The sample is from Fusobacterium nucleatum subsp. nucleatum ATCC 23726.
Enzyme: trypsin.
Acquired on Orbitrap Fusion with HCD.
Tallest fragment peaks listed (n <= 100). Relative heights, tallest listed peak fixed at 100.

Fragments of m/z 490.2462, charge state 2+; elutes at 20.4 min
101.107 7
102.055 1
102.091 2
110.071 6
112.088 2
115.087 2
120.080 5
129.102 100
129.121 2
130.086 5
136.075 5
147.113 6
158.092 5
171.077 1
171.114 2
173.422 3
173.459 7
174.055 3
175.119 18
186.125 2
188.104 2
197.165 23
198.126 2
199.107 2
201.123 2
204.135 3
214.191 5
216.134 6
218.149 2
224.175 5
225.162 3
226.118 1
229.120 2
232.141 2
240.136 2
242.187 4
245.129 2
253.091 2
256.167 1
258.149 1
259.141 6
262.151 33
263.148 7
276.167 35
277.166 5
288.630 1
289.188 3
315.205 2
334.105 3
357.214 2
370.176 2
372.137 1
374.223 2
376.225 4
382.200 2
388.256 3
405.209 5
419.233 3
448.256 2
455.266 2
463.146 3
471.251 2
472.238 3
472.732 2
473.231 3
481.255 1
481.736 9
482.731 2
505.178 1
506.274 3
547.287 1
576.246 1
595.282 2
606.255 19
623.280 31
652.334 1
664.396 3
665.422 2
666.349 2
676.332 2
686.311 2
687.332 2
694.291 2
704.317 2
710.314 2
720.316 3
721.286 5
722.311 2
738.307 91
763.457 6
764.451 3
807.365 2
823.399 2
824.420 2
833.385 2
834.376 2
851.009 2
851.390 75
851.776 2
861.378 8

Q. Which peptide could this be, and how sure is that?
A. {"KIDW(+31.99)ETR": "90%"}

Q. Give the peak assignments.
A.
m/z 738.307: y5
m/z 851.390: y6
m/z 276.167: y2
m/z 623.280: y4
m/z 606.255: y4-NH3
m/z 175.119: y1
m/z 481.736: parent-NH3 2+
m/z 101.107: a1
m/z 259.141: y2-NH3
m/z 214.191: a2
m/z 158.092: y1-NH3
m/z 721.286: y5-NH3
m/z 224.175: b2-H2O
m/z 405.209: y3
m/z 242.187: b2
m/z 334.105: DW(+31.99) internal
m/z 225.162: b2-NH3
m/z 463.146: DW(+31.99)E internal
m/z 229.120: ID internal
m/z 357.214: b3
m/z 112.088: imm(R-NH3)
m/z 686.311: b5-H2O
m/z 833.385: y6-H2O
m/z 201.123: ID-CO internal
m/z 102.055: imm(E)

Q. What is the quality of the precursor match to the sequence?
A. Compared with the calculated m/z (490.2458), the error amounts to +0.8 ppm.